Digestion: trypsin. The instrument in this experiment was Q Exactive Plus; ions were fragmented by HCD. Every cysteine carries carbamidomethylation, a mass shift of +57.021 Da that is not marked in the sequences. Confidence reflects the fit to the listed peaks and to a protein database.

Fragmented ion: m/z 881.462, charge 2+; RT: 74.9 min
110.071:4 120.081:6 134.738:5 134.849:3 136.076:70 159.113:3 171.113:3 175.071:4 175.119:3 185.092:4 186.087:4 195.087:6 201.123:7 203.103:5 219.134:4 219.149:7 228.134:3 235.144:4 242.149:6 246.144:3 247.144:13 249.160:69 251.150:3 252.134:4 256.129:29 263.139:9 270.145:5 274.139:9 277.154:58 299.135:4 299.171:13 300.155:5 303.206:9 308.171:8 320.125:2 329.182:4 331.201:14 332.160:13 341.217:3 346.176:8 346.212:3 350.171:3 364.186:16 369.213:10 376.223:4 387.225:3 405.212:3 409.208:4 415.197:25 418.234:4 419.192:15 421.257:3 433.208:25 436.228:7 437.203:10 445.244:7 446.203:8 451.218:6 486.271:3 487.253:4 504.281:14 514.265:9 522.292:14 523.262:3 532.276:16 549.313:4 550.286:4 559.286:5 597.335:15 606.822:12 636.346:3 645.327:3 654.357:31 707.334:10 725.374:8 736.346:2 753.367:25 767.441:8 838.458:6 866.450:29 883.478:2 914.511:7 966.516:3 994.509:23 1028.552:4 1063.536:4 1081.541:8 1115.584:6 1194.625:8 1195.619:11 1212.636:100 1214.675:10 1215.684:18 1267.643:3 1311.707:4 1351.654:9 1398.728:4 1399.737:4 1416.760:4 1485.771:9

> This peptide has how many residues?
16 residues in total.

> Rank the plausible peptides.
YLSSVPSNFIGHLQSL
P(correct): 0.99

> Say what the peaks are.
219.134	y2
597.335	y5
654.357	y6
767.441	y7
914.511	y8
1028.552	y9
1115.584	y10
1212.636	y11
606.822	y11²⁺
1311.707	y12
1398.728	y13
1485.771	y14
277.154	b2
364.186	b3
451.218	b4
550.286	b5
201.123	y2-H2O
329.182	y3-H2O
636.346	y6-H2O
1194.625	y11-H2O
1195.619	y11-NH3
346.176	b3-H2O
433.208	b4-H2O
532.276	b5-H2O
249.160	a2
522.292	a5
171.113	int. IG
175.071	int. SS
185.092	int. PS
195.087	int. GH
242.149	int. LQ
251.150	int. HL
256.129	int. SSV-H2O
274.139	int. SSV
299.135	int. PSN
308.171	int. IGH
387.225	int. LSSV
421.257	int. IGHL
436.228	int. GHLQ
446.203	int. PSNF
559.286	int. PSNFI
110.071	H immonium
120.081	F immonium
136.076	Y immonium
1399.737	y13 isotope